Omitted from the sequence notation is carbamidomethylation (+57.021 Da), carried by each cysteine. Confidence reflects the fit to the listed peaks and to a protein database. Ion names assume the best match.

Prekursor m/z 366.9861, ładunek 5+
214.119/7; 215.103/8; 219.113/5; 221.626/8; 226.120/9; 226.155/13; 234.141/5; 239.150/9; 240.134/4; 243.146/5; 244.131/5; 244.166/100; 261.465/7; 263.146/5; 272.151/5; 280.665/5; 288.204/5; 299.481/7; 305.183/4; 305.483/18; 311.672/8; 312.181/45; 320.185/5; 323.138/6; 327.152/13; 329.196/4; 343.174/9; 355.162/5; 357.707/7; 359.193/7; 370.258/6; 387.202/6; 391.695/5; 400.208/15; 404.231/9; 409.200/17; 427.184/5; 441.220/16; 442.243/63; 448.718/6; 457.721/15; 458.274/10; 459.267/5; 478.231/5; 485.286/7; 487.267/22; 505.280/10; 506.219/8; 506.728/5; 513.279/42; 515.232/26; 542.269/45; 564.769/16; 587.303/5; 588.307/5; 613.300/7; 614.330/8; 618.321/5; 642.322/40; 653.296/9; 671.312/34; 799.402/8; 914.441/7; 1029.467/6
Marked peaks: internal VD 215.103, internal AF 219.113, internal DK 244.131, y7+++ 305.483, y2 312.181, y5-H2O++ 327.152, b3-H2O 329.196, b4-NH3 387.202, y6-NH3++ 391.695, y6++ 400.208, b4 404.231, y10+++ 409.200, internal PVDD 427.184, y3 441.220, y7-H2O++ 448.718, y7++ 457.721, b5-H2O 487.267, b5 505.280, y8-NH3++ 506.728, y8++ 515.232, y4 542.269, y9++ 564.769, b6-H2O 588.307, y10++ 613.300, y5-H2O 653.296, y5 671.312, y6 799.402, y7 914.441, y8 1029.467
Rank 1: KAFGTTPVDDKETEHR - very strong, 99%
Calculated mass: 1829.8908 Da
Intensity explained: 47%
Bond coverage: 11 of 15
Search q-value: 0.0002
Stretches of unproven order: K1-G4, H15-R16
Probably mixed in: VRADAEVDPK, 3+, precursor 367.20. Ions: y2 244.166, y3 359.193, b4 442.243, b5 513.279, y5 587.303, b6 642.322

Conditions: The analysed material came from Galleria mellonella. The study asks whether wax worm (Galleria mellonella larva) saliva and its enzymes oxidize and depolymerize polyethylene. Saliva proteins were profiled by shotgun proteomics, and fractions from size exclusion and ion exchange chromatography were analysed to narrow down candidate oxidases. Saliva diluted in Tris-Cl/NaCl/DTT/glycerol buffer; tryptic peptides separated on Easy-nLC 1000 with PepMap C18 (15 cm), 60 min gradient; Q Exactive HF, data-dependent top-15 HCD, positive mode; Sequest/Proteome Discoverer search. Conditions of this sample: material: saliva; time: larva; medium: beeswax. The digesting enzyme was trypsin. The peptides were measured on Q Exactive HF.